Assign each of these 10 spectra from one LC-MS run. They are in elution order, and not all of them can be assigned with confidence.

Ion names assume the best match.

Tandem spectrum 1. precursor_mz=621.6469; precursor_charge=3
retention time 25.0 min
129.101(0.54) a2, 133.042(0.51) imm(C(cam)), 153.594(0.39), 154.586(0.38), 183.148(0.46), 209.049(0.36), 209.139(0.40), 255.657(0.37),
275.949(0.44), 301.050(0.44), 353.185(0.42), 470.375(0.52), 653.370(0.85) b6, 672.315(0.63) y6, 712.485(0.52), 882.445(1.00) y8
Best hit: VGRPKDPAC(cam)PLC(cam)GPNPK
ID confidence: toss-up, 60%
Also possible: none in contention

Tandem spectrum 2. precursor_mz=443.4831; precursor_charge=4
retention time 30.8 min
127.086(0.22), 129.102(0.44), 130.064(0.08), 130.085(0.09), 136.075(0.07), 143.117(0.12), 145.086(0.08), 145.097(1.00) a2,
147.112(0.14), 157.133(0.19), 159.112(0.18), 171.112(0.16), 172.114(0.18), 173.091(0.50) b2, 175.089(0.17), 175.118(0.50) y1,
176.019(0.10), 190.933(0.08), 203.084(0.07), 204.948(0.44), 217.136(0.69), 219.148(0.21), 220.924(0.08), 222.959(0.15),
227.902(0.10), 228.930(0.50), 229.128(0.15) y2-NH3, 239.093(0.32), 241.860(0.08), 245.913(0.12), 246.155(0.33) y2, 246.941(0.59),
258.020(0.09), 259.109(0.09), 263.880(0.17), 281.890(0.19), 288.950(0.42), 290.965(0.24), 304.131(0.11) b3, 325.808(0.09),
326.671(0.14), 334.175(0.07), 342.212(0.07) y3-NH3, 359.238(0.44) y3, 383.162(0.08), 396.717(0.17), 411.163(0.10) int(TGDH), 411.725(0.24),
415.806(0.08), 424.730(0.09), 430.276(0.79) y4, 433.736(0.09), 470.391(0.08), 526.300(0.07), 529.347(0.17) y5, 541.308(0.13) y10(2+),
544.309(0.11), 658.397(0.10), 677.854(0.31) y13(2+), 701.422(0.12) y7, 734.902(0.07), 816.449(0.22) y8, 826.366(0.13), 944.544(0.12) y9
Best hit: TAMITGDHKDTAVAIAR
ID confidence: near certain, 99%
Also possible: none in contention

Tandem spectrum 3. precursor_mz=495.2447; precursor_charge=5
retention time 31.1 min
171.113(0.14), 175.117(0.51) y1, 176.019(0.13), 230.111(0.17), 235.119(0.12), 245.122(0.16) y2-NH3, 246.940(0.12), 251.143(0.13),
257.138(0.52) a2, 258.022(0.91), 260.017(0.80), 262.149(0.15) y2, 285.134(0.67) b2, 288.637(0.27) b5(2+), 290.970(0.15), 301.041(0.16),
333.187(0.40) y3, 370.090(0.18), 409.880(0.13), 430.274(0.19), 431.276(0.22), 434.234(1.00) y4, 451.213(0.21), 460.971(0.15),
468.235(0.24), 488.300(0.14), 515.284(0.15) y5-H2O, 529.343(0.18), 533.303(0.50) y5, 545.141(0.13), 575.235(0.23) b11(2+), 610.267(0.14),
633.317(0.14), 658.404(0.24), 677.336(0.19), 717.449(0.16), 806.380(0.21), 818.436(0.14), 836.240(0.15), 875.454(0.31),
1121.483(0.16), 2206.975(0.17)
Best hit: HFPGHGDTNADSHKELPVVTASR
ID confidence: very likely, 90%
Also possible: none in contention

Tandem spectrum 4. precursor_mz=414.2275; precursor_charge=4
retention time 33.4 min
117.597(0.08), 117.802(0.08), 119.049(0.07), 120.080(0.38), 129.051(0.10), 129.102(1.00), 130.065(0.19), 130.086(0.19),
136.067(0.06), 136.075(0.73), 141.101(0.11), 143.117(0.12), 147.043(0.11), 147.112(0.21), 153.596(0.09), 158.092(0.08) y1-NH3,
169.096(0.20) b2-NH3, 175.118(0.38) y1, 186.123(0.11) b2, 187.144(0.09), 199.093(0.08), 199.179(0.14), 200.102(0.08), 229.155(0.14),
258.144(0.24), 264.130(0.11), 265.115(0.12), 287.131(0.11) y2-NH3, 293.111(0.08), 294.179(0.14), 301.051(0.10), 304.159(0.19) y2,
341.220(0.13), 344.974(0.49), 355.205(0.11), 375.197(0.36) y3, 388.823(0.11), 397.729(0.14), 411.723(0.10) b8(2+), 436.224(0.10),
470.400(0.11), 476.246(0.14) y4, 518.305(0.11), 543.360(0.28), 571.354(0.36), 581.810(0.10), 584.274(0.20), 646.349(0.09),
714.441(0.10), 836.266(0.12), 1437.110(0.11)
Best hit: GKTGLEHVVLGSTAER
ID confidence: very likely, 90%
Also possible: none in contention

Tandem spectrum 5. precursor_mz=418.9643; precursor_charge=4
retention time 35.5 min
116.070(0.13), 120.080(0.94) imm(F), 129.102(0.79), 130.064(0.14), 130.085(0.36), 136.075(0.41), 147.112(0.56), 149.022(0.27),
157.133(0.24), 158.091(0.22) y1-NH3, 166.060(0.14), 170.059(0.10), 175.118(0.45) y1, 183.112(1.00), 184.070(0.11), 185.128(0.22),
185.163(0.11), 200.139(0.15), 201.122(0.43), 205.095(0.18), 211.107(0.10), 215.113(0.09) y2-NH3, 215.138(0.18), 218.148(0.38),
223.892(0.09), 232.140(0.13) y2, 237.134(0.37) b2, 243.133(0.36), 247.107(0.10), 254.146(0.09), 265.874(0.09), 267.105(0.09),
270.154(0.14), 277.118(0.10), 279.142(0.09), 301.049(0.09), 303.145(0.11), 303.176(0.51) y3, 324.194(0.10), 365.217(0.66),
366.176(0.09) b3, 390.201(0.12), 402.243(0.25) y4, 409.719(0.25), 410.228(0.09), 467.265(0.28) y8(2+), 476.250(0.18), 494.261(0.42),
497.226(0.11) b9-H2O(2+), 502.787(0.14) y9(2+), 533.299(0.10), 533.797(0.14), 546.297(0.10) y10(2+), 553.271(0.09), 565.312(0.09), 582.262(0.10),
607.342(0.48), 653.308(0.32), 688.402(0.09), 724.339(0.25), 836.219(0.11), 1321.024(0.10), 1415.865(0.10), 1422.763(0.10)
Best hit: VHETDSADRFLVAGR
ID confidence: near certain, 99%
Also possible: none in contention

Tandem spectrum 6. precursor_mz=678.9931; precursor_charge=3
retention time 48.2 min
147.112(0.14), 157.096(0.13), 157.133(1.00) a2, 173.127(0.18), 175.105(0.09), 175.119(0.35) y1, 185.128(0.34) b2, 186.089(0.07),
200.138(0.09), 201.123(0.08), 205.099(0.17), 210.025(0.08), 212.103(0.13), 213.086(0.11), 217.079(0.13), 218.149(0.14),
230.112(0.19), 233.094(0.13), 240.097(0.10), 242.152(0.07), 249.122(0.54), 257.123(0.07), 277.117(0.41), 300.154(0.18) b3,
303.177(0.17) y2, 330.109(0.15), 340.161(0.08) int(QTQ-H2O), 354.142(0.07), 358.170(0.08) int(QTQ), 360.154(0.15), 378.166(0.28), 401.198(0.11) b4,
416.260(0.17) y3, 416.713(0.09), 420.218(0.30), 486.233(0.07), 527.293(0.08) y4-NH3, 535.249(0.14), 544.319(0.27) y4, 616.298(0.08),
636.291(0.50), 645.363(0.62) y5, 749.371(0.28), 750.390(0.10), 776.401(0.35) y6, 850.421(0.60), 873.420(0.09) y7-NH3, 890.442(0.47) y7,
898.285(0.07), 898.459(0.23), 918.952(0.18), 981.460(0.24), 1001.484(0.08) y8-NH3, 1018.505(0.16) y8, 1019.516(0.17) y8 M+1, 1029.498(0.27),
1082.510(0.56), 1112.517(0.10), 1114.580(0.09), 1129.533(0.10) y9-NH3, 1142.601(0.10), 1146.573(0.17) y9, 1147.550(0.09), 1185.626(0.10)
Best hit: AIDTMQTQQQNMTQLQR
ID confidence: near certain, 99%
Also possible: none in contention
Likely also present: FETMTLTDSTGR [z=2] - b2 277.117, b3 378.166, y4 420.218, y5 535.249, y6 636.291, y7 749.371, y8 850.421, y9 981.460, y10 1082.510

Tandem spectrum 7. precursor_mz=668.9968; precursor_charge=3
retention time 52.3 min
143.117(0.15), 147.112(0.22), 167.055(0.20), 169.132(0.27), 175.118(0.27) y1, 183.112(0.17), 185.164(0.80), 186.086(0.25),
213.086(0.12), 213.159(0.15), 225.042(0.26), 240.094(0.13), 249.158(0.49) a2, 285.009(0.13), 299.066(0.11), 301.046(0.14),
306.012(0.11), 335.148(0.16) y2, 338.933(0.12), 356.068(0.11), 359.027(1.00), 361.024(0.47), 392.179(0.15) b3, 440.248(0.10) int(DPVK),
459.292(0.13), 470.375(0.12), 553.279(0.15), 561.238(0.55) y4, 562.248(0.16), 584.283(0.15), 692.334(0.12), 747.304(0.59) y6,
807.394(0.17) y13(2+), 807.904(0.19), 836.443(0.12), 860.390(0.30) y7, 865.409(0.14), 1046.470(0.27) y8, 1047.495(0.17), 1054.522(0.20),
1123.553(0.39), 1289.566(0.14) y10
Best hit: IYDPVKDKWIGEPEC(cam)R
ID confidence: very likely, 90%
Also possible: none in contention

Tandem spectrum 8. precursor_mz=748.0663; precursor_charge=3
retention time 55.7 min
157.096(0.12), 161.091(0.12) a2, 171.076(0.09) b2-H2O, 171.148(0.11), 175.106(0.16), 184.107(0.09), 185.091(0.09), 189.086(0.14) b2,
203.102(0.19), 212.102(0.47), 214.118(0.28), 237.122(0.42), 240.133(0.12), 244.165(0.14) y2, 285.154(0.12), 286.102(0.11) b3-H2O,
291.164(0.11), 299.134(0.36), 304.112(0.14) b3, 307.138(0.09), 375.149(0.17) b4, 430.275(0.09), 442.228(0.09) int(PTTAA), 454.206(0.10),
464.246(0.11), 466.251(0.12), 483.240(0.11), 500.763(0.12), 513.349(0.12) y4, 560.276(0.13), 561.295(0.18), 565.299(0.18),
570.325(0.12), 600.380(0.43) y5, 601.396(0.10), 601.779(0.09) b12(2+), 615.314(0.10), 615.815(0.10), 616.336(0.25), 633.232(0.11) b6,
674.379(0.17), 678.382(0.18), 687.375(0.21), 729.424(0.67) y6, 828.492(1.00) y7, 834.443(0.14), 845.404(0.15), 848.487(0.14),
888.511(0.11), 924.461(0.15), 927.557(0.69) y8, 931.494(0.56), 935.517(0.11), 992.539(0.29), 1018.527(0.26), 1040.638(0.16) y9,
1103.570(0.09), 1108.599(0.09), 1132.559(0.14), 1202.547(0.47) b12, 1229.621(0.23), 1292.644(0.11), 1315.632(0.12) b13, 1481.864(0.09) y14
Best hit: STDAEEKPTTAAIVVESLRPK
ID confidence: near certain, 99%
Also possible: none in contention

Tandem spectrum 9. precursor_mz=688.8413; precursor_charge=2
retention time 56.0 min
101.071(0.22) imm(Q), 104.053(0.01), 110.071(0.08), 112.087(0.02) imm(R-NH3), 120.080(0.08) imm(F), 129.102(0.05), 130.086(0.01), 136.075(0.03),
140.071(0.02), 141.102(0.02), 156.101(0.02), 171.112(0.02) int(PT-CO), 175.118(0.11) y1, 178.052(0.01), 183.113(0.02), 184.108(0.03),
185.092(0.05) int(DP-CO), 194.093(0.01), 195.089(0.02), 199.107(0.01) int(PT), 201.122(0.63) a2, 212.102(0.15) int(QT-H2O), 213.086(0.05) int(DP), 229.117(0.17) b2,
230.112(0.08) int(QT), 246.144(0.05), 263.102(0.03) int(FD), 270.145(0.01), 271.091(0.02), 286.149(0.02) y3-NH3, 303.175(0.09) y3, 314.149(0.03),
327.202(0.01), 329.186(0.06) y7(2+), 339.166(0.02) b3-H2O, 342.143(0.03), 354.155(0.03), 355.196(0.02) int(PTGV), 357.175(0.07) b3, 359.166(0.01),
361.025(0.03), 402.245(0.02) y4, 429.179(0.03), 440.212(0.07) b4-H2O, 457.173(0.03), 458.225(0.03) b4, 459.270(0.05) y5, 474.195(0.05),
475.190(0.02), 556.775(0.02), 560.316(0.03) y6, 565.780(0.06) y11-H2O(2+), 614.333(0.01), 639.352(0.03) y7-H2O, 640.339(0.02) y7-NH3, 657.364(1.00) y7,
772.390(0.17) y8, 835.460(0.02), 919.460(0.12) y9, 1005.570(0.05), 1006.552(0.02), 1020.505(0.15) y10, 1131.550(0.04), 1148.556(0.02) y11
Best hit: DIQTFDPTGVGAR
ID confidence: near certain, 99%
Also possible: none in contention

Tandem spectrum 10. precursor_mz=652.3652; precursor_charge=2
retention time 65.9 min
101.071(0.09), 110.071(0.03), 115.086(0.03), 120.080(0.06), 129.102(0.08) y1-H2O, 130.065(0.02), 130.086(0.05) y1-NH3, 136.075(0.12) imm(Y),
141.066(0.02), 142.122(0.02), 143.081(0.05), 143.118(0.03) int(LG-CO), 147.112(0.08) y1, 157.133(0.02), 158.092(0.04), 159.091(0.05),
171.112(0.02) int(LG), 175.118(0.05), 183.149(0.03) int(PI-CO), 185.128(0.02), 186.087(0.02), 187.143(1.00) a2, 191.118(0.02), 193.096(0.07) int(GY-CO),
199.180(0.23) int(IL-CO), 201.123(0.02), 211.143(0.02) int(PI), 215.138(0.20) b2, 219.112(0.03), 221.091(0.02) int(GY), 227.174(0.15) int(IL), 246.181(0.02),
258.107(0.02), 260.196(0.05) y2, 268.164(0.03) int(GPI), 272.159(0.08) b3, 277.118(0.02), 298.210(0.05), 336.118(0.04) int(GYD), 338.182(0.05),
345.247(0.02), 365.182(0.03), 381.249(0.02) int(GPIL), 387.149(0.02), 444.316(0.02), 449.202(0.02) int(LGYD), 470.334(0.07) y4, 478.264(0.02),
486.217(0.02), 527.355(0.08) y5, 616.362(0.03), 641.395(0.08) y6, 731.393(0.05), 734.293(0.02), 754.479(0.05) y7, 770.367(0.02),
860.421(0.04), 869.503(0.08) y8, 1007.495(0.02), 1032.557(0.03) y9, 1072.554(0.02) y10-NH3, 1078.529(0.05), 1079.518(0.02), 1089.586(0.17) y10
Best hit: TLGYDLNGPILK
ID confidence: near certain, 99%
Also possible: none in contention

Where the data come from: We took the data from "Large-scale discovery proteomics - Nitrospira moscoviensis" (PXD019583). The sample derives from Nitrospira moscoviensis. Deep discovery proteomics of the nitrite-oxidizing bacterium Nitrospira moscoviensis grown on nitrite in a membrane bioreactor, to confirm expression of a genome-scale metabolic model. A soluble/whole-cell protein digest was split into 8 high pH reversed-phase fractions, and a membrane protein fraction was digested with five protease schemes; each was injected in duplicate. Sample details: run type: fraction series; strain: M-1; genome: NZ_CP011801.1; material: cells; medium: NOB mineral salts medium with nitrite; setting: membrane bioreactor, steady state; extract: soluble protein fraction, high pH reversed-phase fractionated; fraction: high pH fraction 4. Digestion: trypsin. Data were collected on Q Exactive.